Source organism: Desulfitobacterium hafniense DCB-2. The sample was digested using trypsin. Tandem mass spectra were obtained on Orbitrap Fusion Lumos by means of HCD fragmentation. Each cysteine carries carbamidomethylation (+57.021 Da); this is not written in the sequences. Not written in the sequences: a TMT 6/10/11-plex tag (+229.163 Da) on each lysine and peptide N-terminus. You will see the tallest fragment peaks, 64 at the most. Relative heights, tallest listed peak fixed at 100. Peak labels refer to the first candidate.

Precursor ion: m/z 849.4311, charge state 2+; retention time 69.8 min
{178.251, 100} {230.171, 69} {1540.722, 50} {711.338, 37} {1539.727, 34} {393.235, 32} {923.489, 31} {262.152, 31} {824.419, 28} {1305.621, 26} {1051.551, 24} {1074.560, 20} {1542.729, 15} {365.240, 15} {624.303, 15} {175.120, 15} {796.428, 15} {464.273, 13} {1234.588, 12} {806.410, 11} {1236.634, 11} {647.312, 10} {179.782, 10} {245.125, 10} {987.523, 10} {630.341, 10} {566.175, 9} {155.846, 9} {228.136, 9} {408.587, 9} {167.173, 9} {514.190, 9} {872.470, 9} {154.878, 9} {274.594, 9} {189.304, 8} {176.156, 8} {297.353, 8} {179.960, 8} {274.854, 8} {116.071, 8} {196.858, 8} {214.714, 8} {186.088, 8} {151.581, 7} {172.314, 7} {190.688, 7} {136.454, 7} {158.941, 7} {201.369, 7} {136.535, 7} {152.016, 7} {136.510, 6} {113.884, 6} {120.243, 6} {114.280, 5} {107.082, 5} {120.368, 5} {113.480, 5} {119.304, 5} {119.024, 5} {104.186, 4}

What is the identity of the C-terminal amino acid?
Arginine, i.e. R.

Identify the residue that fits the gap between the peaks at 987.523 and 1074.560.
They sit 87.037 apart, and that matches serine (S) (residue mass 87.032).

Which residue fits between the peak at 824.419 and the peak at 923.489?
Between the peaks lies a gap of 99.070, matching valine (V), for which the residue mass is 99.068.

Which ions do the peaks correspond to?
| m/z | ion |
|---|---|
| 175.12 | y1 |
| 262.15 | y2 |
| 647.31 | y6 |
| 987.52 | y9 |
| 1074.56 | y10 |
| 1234.59 | y11 |
| 1305.62 | y12 |
| 393.24 | b1 |
| 464.27 | b2 |
| 624.30 | b3 |
| 711.34 | b4 |
| 824.42 | b5 |
| 923.49 | b6 |
| 1051.55 | b7 |
| 1236.63 | b9 |
| 245.13 | y2-NH3 |
| 806.41 | b5-H2O |
| 365.24 | a1 |
| 796.43 | a5 |
| 230.17 | intact tag |

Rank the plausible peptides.
- YACSIVQANAESR 0.99